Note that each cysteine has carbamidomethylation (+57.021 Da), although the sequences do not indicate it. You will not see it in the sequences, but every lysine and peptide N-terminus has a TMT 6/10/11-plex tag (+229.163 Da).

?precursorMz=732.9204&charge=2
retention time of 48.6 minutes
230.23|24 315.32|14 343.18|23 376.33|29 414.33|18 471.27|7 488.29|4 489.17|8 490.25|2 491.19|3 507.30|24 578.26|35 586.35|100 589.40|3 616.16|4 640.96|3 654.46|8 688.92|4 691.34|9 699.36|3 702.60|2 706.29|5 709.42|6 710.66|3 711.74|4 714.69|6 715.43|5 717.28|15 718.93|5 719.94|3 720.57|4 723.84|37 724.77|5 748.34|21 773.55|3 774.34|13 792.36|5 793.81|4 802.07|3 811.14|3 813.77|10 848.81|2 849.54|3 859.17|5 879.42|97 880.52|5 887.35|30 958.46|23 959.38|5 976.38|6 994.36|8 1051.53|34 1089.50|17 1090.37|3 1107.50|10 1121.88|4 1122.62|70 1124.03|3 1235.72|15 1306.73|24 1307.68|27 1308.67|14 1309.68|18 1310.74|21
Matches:
  IAGN(+0.98)MGLAMK [confident]
Molecular formula: C58[13C]8H115N13[15N]2O17S2; Theoretical neutral mass: 1463.8246 Da; Precursor error: +1.1 ppm; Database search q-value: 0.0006; Protein: Sterol carrier protein 2 (Scp2, P32020); Measured neutral mass: 1463.826 Da; Order not shown by the fragments: none
Fragment matches: y1 376.33, y2 507.30, y3 578.26, y4 691.34, y5 748.34, y6 879.42, y8 1051.53, y9 1122.62, b1 343.18, b2 414.33, b3 471.27, b4 586.35, b5 717.28, b6 774.34, b7 887.35, b8 958.46, b9 1089.50, b5-H2O 699.36, a1 315.32, parent-H2O++ 723.84, y6 isotope 880.52, b8 isotope 959.38, b9 isotope 1090.37

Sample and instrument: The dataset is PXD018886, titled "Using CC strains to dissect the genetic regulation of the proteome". The sample derives from Mus musculus. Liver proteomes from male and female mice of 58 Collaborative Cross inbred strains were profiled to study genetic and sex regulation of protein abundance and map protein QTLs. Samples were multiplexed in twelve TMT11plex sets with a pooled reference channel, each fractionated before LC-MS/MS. The sample: material: liver; strain: Collaborative Cross inbred strains (mixed); mixed: 10 Collaborative Cross mice of both sexes plus pooled reference channel. Proteins were subjected to digestion with trypsin. MS2 spectra: CID, acquired on Orbitrap Fusion Lumos. MS2 resolution: low (0.5 m/z tolerance).